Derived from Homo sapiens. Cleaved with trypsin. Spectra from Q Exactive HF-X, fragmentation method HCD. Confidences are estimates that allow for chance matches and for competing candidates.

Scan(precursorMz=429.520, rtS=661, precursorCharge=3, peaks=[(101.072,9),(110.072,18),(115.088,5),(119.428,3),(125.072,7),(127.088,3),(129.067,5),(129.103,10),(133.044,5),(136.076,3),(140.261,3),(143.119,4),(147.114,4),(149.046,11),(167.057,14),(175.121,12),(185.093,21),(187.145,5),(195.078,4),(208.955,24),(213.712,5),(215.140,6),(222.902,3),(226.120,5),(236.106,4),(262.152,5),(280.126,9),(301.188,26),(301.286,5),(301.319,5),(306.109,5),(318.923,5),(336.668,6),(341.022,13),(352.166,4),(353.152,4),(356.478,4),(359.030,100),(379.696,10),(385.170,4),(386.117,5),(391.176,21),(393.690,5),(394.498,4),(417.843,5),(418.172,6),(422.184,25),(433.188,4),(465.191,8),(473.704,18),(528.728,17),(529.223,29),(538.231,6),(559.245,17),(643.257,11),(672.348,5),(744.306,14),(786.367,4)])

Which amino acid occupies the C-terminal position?
Residue: arginine (R).

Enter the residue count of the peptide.
A total of 10 residues.

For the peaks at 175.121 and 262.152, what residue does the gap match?
Peak-to-peak difference 87.031; matches serine (S), residue mass 87.032.

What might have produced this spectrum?
- DPQC(cam)NLHC(cam)SR (high, 99%)

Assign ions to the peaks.
101.072 [imm Q]; 110.072 [imm H]; 133.044 [imm C(cam)]; 175.121 [y1]; 185.093 [a2]; 195.078 [b2-H2O]; 262.152 [y2]; 280.126 [y4++]; 336.668 [y5++]; 385.170 [y6-NH3++]; 391.176 [y9+++]; 393.690 [y6++]; 422.184 [y3]; 433.188 [b7++]; 465.191 [y7-NH3++]; 473.704 [y7++]; 528.728 [y8-H2O++]; 529.223 [y8-NH3++]; 559.245 [y4]; 786.367 [y6]